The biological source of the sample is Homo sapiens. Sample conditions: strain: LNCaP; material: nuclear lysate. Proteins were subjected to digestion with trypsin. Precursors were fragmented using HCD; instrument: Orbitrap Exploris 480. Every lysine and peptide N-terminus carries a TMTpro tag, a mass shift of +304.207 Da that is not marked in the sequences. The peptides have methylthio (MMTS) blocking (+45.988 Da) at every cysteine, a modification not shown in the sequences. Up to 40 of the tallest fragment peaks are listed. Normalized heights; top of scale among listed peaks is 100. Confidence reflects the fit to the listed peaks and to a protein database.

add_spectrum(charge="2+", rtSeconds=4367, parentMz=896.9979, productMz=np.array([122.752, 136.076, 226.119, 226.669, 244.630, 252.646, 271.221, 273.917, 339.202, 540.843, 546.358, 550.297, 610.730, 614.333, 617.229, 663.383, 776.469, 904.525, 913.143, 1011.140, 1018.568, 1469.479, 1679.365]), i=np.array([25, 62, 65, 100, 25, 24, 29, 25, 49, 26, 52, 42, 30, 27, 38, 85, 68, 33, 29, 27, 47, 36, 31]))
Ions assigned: 136.08 is imm(Y); 339.20 is int PQL; 550.30 is b2; 663.38 is b3; 776.47 is b4; 904.53 is b5; 1018.57 is b6
Proposed peptides:
1) NMLLQNPQLAYAL | high
Modified residues: only the fixed ones | Formula: C75[13C]7H134N18[15N]2O22S | Calculated mass: 1791.9878 Da | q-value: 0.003 | Observed mass: 1791.981 Da | Peptide ends: one end was not made by the enzyme